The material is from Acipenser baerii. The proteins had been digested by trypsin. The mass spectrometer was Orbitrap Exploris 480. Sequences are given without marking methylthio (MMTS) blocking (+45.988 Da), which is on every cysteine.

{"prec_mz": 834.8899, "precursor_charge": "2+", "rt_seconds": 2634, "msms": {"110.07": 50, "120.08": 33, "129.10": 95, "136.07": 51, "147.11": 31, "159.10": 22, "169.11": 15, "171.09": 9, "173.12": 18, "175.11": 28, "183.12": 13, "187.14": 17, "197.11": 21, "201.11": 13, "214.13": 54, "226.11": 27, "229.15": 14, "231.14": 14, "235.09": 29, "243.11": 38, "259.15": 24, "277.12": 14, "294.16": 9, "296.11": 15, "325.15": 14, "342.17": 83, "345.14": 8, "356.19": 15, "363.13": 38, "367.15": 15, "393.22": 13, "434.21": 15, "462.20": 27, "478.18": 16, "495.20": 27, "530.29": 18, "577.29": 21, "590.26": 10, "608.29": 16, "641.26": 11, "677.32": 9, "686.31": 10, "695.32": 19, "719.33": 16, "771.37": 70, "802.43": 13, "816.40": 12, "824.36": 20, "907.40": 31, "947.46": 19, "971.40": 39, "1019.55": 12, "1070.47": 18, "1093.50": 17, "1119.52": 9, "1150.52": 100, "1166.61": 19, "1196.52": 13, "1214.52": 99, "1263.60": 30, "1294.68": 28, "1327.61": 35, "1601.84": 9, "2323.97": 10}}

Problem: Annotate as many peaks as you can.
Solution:
- 147.11: y_1
- 296.11: y_2
- 325.15: b_3-NH3
- 342.17: b_3
- 356.19: int. NQI
- 367.15: y_3
- 478.18: y_4-NH3
- 495.20: y_4
- 608.29: y_5
- 677.32: y_6-H2O
- 695.32: y_6
- 719.33: y_13-H2O 2+
- 824.36: y_7
- 907.40: y_8-CH4SO
- 971.40: y_8
- 1070.47: y_9
- 1093.50: y_10-CH4SO
- 1150.52: y_11-CH4SO
- 1196.52: y_11-H2O
- 1214.52: y_11
- 1327.61: y_12

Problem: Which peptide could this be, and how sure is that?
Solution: VNQIGSVM[Oxidation]ESIQACK (prob. 0.99)

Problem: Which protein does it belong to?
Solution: phosphopyruvate hydratase (A4ZDY5), residues 344 to 358 (not unique: other genes encoding it, 1).

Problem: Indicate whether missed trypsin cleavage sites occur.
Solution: None.

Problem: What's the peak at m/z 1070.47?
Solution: What appears at m/z 1070.47 is y_9, namely the last 9 residues (VMESIQACK), charge 1+.